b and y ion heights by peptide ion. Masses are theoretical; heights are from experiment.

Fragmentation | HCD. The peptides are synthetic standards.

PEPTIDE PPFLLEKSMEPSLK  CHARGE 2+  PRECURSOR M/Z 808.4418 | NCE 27
147.1128/233 [y1]
260.1969/89 [y2]
342.1812/96 [b3]
444.2816/1000 [y4]
455.2653/223 [b4]
568.3494/182 [b5]
573.3243/74 [y5]
678.8470/83 [b12++]
697.3920/59 [b6]
711.3891/218 [y12++]
735.3891/440 [b13++]
759.9155/875 [y13++]
791.3968/734 [y7]
825.4869/99 [b7]
919.4918/88 [y8]
1048.5343/251 [y9]
1161.6184/65 [y10]
1172.6021/609 [b10]
1274.7024/97 [y11]

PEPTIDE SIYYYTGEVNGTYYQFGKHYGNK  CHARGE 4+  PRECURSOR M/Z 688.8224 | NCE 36
131.0815/169 [y2++]
147.1128/565 [y1]
201.1234/1000 [b2]
261.1557/327 [y2]
318.1772/380 [y3]
364.1867/479 [b3]
481.2405/583 [y4]
618.2994/757 [y5]
621.3067/389 [y10++]
702.8384/418 [y11++]
742.6799/189 [y19+++]
753.3622/174 [y12++]
781.8730/384 [y13++]
803.4158/675 [y7]
831.3780/235 [b21+++]
838.8944/392 [y14++]
888.4286/171 [y15++]
950.4843/725 [y8]
981.4607/195 [y17++]
1078.5428/220 [y9]
1241.6062/414 [y10]
1404.6696/173 [y11]

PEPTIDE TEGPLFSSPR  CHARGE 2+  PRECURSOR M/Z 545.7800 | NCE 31
175.1190/59 [y1]
231.0975/682 [b2]
272.1717/80 [y2]
288.1190/174 [b3]
353.6978/14 [y6++]
359.2037/153 [y3]
385.1718/19 [b4]
402.2242/407 [y7++]
430.7349/545 [y8++]
446.2358/637 [y4]
495.2562/34 [y9++]
498.2558/84 [b5]
593.3042/696 [y5]
645.3243/60 [b6]
706.3882/190 [y6]
803.4410/239 [y7]
860.4625/1000 [y8]
989.5051/32 [y9]

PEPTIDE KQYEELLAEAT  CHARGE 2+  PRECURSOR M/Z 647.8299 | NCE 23
120.0655/296 [y1]
191.1026/603 [y2]
257.1608/24 [b2]
320.1452/173 [y3]
391.1823/145 [y4]
396.2003/47 [b6++]
420.2242/45 [b3]
452.7424/375 [b7++]
488.2609/692 [b8++]
504.2664/71 [y5]
549.2667/70 [b4]
552.7822/1000 [b9++]
588.3008/350 [b10++]
617.3505/25 [y6]
678.3093/106 [b5]
791.3934/364 [b6]
904.4775/834 [b7]
975.5146/665 [b8]
1104.5571/771 [b9]
1175.5942/120 [b10]

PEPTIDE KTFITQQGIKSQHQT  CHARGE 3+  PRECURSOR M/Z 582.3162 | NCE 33
120.0655/158 [y1]
230.1499/250 [b2]
248.1241/419 [y2]
257.1244/60 [y4++]
377.2183/95 [b3]
385.1830/348 [y3]
490.3024/165 [b4]
577.7993/180 [y10++]
600.2736/305 [y5]
616.8535/68 [b11++]
628.3231/545 [y11++]
680.8828/130 [b12++]
684.8651/343 [y12++]
719.4086/124 [b6]
728.3686/554 [y6]
749.4122/1000 [b13++]
758.3994/722 [y13++]
808.9232/629 [y14++]
847.4672/64 [b7]
898.4741/478 [y8]
904.4887/145 [b8]
1017.5728/111 [b9]
1026.5327/114 [y9]
1255.6389/154 [y11]

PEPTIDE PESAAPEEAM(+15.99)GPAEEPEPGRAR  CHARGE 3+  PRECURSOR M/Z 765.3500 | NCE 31
175.1190/54 [y1]
227.1026/376 [b2]
278.6693/74 [y5++]
314.1347/207 [b3]
385.1718/133 [b4]
391.7170/48 [y7++]
456.2089/189 [b5]
556.3314/82 [y5]
633.3153/62 [y12++]
706.8330/27 [y13++]
742.3516/42 [y14++]
782.4268/65 [y7]
806.8729/56 [y15++]
871.3941/21 [y16++]
919.9205/1000 [y17++]
955.4391/209 [y18++]
990.9576/104 [y19++]
1034.4736/435 [y20++]
1098.9950/145 [y21++]
1265.6233/18 [y12]

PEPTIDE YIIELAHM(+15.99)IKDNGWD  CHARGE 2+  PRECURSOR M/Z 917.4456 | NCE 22
277.1547/788 [b2]
320.1241/285 [y2]
377.1456/220 [y3]
390.2387/371 [b3]
519.2813/1000 [b4]
703.4025/385 [b6]
729.3765/291 [b12++]
734.3104/341 [y6]
840.4614/285 [b7]
850.9269/532 [b14++]
987.4968/433 [b8]
994.4299/159 [y8]
1100.5809/867 [b9]
1131.4888/367 [y9]
1202.5259/312 [y10]
1343.7028/281 [b11]
1444.6526/214 [y12]

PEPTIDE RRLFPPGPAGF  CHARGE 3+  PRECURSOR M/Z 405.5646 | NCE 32
157.1084/15 [b2++]
166.0863/622 [y1]
223.1077/274 [y2]
287.1846/47 [b4++]
335.7110/297 [b5++]
384.2374/104 [b6++]
412.7481/1000 [b7++]
461.2745/299 [b8++]
496.7931/205 [b9++]
525.3038/207 [b10++]
573.3620/21 [b4]
824.4890/128 [b7]

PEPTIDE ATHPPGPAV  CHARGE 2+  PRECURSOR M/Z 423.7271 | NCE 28
118.0863/342 [y1]
173.0921/13 [b2]
189.1234/14 [y2]
281.1426/33 [b6++]
286.1761/67 [y3]
310.1510/134 [b3]
329.6690/281 [b7++]
343.1976/13 [y4]
365.1876/103 [b8++]
388.2085/2 [y8++]
407.2037/34 [b4]
440.2504/24 [y5]
504.2565/11 [b5]
537.3031/122 [y6]
561.2780/1000 [b6]
658.3307/57 [b7]
674.3621/26 [y7]
729.3679/545 [b8]
775.4097/25 [y8]

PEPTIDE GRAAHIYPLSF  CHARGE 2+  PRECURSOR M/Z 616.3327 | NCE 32
166.0863/813 [y1]
247.1351/104 [b5++]
253.1183/191 [y2]
303.6772/289 [b6++]
385.2088/327 [b7++]
433.7352/219 [b8++]
463.2551/260 [y4]
493.2630/395 [b5]
606.3470/320 [b6]
626.3184/82 [y5]
769.4104/1000 [b7]
979.5472/81 [b9]

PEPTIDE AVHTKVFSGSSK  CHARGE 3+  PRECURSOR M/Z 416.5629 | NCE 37
147.1128/1000 [y1]
171.1128/197 [b2]
234.1448/690 [y2]
308.1717/344 [b3]
321.1768/299 [y3]
378.1983/435 [y4]
409.2194/285 [b4]
465.2303/886 [y5]
539.2880/69 [y10++]
612.2988/498 [y6]
711.3672/269 [y7]

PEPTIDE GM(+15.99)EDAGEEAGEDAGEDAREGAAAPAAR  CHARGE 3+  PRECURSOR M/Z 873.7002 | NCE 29
175.1190/76 [y1]
205.0641/256 [b2]
334.1067/114 [b3]
414.2459/59 [y4]
449.1337/128 [b4]
485.2649/31 [y10++]
485.2831/31 [y5]
520.1708/129 [b5]
520.7834/376 [y11++]
556.3202/26 [y6]
577.1923/64 [b6]
578.2969/119 [y12++]
642.8182/25 [y13++]
671.3289/111 [y14++]
684.3787/42 [y8]
706.2349/72 [b7]
706.8475/478 [y15++]
764.3610/264 [y16++]
828.8823/125 [y17++]
835.2775/31 [b8]
857.3930/877 [y18++]
892.9116/860 [y19++]
906.3146/33 [b9]
957.4329/698 [y20++]
1021.9541/281 [y21++]
1040.5596/77 [y11]
1050.4648/1000 [y22++]
1085.9834/507 [y23++]
1143.4969/285 [y24++]
1208.0182/238 [y25++]

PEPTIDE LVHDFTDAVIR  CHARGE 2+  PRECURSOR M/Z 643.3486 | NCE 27
175.1190/24 [y1]
213.1598/18 [b2]
288.2030/9 [y2]
350.2187/110 [b3]
387.2714/5 [y3]
411.2294/1 [y7++]
450.2165/1 [b8++]
458.3085/49 [y4]
465.2456/42 [b4]
499.7507/1 [b9++]
537.2723/1000 [y9++]
573.3355/18 [y5]
586.8066/78 [y10++]
612.3140/20 [b5]
674.3832/51 [y6]
713.3617/5 [b6]
821.4516/78 [y7]
828.3887/12 [b7]
899.4258/7 [b8]
936.4785/146 [y8]
998.4942/7 [b9]
1073.5375/52 [y9]
1111.5782/4 [b10]
1172.6058/1 [y10]